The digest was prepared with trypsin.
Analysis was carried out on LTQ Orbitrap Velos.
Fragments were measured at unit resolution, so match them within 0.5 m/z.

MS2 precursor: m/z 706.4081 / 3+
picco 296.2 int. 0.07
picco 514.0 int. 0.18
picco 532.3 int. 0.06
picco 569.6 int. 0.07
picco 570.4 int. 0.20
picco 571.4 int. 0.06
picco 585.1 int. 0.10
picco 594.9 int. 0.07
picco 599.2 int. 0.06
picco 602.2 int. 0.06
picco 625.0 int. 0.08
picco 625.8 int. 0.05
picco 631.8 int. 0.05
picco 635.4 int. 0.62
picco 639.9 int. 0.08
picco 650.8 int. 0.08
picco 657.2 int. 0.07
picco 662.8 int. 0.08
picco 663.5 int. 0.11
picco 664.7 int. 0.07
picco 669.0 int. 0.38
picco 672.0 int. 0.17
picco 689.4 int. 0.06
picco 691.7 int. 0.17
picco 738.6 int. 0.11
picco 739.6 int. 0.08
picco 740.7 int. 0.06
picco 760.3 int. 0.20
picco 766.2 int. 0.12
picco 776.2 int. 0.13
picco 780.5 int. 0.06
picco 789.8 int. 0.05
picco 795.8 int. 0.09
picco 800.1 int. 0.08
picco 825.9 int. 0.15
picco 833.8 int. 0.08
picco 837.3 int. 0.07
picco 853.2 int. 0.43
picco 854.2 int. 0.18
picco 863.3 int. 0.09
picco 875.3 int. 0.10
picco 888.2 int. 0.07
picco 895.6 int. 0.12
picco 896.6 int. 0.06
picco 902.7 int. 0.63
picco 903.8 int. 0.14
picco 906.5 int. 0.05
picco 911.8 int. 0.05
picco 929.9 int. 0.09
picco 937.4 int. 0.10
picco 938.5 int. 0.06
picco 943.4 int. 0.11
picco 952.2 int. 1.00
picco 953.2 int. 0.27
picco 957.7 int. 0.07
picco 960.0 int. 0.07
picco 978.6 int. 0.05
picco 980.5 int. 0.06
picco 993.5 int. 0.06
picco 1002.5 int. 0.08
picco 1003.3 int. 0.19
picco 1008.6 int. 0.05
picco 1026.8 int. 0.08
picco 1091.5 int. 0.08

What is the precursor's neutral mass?
2116.202 Da, the result of (m/z minus 1.00728) times 3.

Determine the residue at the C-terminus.
It is leucine or isoleucine (L/I).

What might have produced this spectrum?
ITVVDAIHEIPVKKGEGAQL, very high

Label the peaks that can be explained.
{"y10": 1026.8, "y10++": 514.0, "y11++": 570.4, "y14++": 760.3, "y15++": 795.8, "y16++": 853.2, "y17++": 902.7, "y18++": 952.2, "y19+++": 669.0, "b9": 978.6, "b10": 1091.5, "b11++": 594.9, "b18++": 929.9, "y10-H2O": 1008.6, "b3-H2O": 296.2, "y12++ or y18+++": 635.4}

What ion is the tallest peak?
m/z 952.2 is assigned as y18++, that is, the last 18 residues (VVDAIHEIPVKKGEGAQL), charge 2+.